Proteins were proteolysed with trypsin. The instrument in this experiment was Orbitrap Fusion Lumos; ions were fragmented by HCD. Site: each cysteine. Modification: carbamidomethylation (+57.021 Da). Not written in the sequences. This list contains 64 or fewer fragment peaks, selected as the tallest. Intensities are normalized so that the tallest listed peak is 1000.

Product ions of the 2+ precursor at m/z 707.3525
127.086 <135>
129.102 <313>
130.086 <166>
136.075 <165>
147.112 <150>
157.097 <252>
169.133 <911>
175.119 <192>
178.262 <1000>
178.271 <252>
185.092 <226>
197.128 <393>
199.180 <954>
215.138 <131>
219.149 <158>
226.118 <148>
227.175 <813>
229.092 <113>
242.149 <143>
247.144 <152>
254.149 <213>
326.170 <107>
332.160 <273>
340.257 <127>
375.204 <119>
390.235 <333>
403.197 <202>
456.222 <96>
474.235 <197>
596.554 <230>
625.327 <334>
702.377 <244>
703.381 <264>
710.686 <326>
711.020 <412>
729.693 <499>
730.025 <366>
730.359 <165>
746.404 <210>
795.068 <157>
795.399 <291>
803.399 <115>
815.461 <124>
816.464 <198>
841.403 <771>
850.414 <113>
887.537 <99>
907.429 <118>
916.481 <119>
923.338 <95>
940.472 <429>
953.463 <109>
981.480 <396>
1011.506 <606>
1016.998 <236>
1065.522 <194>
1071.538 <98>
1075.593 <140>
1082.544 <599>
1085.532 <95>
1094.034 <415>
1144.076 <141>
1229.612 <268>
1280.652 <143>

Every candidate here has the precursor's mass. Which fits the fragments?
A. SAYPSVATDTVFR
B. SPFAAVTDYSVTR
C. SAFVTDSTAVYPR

B, which is SPFAAVTDYSVTR. Number of matched b and y ions: 1 for A, 11 for B and 1 for C.

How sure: 99%
Matched peaks: 136.075 -> immonium Y, 157.097 -> a2, 175.119 -> y1, 185.092 -> b2, 242.149 -> int. AAV, 332.160 -> b3, 375.204 -> a4, 403.197 -> b4, 456.222 -> b5-H2O, 474.235 -> b5, 625.327 -> y5, 841.403 -> y7, 940.472 -> y8, 1011.506 -> y9, 1065.522 -> y10-NH3, 1082.544 -> y10, 1229.612 -> y11